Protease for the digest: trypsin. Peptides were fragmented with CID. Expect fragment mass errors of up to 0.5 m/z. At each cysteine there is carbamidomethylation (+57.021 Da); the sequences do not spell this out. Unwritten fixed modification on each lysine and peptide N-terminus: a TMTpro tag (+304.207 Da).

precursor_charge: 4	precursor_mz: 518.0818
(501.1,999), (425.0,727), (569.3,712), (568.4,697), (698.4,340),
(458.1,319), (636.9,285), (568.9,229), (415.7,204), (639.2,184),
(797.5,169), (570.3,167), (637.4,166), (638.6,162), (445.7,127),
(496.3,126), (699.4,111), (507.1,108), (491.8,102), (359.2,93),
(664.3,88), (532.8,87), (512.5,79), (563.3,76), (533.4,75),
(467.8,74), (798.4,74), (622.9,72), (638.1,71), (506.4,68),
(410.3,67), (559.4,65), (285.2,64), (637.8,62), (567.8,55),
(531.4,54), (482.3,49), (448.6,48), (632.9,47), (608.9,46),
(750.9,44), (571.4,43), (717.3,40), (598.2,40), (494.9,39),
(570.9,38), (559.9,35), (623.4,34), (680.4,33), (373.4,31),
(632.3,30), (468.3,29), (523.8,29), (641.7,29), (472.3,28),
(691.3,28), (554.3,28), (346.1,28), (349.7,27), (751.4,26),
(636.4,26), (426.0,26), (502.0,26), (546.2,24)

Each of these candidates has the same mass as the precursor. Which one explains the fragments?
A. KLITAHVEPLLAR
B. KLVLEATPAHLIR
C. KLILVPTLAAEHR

Answer: A, KLITAHVEPLLAR.

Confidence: 99%
Interpreted peaks: 359.2 (y3+) | 472.3 (y4+) | 569.3 (y5+) | 698.4 (y6+) | 797.5 (y7+) | 532.8 (b4++) | 568.4 (b5++) | 636.9 (b6++) | 425.0 (b6+++) | 458.1 (b7+++) | 501.1 (b8+++) | 570.3 (y5+ iso1) | 699.4 (y6+ iso1) | 798.4 (y7+ iso1)